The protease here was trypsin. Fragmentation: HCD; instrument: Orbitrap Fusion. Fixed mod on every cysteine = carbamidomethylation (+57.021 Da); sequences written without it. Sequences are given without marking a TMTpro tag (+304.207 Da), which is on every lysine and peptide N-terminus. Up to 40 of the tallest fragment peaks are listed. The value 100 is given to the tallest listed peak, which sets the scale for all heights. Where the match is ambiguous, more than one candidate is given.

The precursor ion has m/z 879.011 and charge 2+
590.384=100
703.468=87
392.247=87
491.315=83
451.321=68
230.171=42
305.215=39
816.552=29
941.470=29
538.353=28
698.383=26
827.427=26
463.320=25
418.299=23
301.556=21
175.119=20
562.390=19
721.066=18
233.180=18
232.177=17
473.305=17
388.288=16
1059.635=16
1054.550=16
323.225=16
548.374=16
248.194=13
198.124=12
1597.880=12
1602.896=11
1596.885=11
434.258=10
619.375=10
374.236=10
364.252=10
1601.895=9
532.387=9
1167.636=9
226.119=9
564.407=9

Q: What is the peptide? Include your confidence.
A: SVVLLNECSK (99%)

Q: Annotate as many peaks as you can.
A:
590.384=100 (b(3))
703.468=87 (b(4))
392.247=87 (b(1))
491.315=83 (b(2))
451.321=68 (y(1))
230.171=42 (?)
305.215=39 (intact tag)
816.552=29 (b(5))
941.470=29 (y(5))
538.353=28 (y(2))
698.383=26 (y(3))
827.427=26 (y(4))
463.320=25 (a(2))
418.299=23 (?)
301.556=21 (?)
175.119=20 (?)
562.390=19 (a(3))
721.066=18 (?)
233.180=18 (?)
232.177=17 (?)
473.305=17 (b(2)-18)
388.288=16 (?)
1059.635=16 (b(7))
1054.550=16 (y(6))
323.225=16 (?)
548.374=16 (?)
248.194=13 (?)
198.124=12 (?)
1597.880=12 (?)
1602.896=11 (?)
1596.885=11 (?)
434.258=10 (?)
619.375=10 (?)
374.236=10 (?)
364.252=10 (a(1))
1601.895=9 (?)
532.387=9 (?)
1167.636=9 (y(7))
226.119=9 (?)
564.407=9 (?)

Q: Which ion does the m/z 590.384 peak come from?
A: m/z 590.384, ion b(3), the first 3 residues (SVV), charge 1+.

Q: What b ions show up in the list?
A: b1, b2, b3, b4, b5 and b7.